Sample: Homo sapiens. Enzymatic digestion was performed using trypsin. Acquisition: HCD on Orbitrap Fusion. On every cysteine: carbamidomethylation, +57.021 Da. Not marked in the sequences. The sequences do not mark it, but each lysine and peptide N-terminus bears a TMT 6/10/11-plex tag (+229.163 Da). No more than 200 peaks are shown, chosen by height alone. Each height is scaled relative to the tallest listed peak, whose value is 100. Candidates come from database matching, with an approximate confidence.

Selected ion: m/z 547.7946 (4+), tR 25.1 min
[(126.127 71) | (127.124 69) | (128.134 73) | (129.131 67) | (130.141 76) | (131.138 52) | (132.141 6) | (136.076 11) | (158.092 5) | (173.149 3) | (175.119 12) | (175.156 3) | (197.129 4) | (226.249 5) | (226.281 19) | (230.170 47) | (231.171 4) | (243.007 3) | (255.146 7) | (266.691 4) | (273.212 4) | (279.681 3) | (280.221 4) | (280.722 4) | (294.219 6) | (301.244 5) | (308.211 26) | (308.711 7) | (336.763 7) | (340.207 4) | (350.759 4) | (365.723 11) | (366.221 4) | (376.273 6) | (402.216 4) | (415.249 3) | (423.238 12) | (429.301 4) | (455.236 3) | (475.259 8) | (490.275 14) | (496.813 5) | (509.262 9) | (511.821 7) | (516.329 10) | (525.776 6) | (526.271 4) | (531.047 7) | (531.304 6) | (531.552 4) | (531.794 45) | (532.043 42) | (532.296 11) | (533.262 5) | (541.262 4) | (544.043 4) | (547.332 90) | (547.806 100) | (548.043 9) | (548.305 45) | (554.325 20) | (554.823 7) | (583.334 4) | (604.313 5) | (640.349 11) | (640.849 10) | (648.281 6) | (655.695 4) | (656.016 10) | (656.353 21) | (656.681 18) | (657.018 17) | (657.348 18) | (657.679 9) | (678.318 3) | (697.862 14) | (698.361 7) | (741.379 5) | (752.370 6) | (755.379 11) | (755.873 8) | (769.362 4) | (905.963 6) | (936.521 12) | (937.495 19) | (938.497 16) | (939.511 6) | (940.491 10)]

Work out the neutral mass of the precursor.
2187.149 Da, i.e. (m/z − 1.00728) × 4.

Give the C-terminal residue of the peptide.
R, arginine.

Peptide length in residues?
12 amino acid residues.

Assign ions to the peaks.
175.119 [y1 +R], 266.691 [y2++ +K], 340.207 [y3++ +M(ox)], 455.236 [y5++ +DD], 541.262 [y7++ +GD], 294.219 [b1++ +K], 350.759 [b2++ +I], 496.813 [b4++ +YE], 554.325 [b5++ +D], 640.349 [b7++ +GD], 697.862 [b8++ +D], 755.379 [b9++ +D], 158.092 [y1-NH3], 308.211 [y3-CH4SO++], 423.238 [y5-CH4SO++], 509.262 [y7-CH4SO++], 531.794 [parent-CH4SO++++], 136.076 [imm(Y)], 230.170 [cleaved tag], 126.127 [reporter], 127.124 [reporter], 128.134 [reporter], 129.131 [reporter], 130.141 [reporter], 131.138 [reporter], 132.141 [reporter isotope], 231.171 [cleaved tag isotope], 308.711 [y3-CH4SO++ isotope], 532.043 [parent-CH4SO++++ isotope], 532.296 [parent-CH4SO++++ 2nd isotope], 554.823 [b5++ isotope], 640.849 [b7++ isotope], 698.361 [b8++ isotope], 755.873 [b9++ isotope]

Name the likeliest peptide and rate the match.
1. KIYEDGDDDM(ox)KR, 0.99